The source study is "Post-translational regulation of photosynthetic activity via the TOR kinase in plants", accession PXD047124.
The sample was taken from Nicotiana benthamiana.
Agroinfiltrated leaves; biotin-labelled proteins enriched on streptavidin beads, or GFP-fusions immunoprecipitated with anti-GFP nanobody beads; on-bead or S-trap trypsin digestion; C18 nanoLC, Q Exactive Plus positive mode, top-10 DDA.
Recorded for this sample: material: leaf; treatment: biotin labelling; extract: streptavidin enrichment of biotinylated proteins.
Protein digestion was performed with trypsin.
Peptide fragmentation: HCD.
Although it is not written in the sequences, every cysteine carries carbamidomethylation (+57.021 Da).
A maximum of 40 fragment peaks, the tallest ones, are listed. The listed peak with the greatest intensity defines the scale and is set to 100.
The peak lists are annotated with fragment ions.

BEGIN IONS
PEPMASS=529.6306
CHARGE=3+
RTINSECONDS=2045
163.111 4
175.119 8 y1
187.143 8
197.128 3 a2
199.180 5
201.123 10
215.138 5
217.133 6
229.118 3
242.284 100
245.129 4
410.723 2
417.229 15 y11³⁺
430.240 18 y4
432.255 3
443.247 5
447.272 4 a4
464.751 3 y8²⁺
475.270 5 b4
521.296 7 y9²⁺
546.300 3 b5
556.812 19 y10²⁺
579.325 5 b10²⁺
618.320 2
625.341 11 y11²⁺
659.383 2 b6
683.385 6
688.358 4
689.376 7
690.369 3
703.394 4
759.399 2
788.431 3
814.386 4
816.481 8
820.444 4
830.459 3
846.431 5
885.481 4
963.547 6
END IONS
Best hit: [Gln->pyro-Glu]-QLIHALLNRDPASR, 90%
Molecular formula: C69H115N23O20
Calculated mass: 1585.8689 Da
Error: +0.7 ppm
Matched intensity: 32%
Cleavages seen: 6 of 13
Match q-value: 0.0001
Precursor neutral mass: 1585.870 Da
Residues the ladder does not order: Q1-I3, L7-D10, P11-S13